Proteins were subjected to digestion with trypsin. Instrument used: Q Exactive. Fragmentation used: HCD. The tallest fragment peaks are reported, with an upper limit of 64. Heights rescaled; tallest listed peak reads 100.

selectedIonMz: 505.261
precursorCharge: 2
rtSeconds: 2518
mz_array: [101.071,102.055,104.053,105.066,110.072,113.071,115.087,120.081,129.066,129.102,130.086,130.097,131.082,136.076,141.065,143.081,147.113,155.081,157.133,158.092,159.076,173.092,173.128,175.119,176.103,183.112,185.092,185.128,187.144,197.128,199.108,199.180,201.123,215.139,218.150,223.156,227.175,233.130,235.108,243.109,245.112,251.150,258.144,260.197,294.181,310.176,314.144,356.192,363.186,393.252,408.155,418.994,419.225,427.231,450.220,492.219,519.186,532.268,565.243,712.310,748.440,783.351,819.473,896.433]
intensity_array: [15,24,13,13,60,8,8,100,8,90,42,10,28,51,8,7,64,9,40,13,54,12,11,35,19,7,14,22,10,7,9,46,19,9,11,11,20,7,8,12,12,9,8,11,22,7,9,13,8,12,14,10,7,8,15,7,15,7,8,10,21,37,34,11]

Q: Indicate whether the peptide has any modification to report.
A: No reportable modification.

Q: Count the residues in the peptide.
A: The peptide is 9 residues long.

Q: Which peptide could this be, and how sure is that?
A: ILAFDSSEK (highly likely)

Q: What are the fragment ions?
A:
147.11: y1
363.19: y3
450.22: y4
565.24: y5
712.31: y6
783.35: y7
896.43: y8
227.18: b2
129.10: y1-H2O
130.09: y1-NH3
258.14: y2-H2O
199.18: a2
102.06: E immonium
120.08: F immonium

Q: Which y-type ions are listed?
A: y1, y3, y4, y5, y6, y7 and y8.

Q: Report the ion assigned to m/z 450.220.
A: That peak, m/z 450.220, is y4: the last 4 residues (SSEK), charge 1+.

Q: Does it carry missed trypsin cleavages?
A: No, none.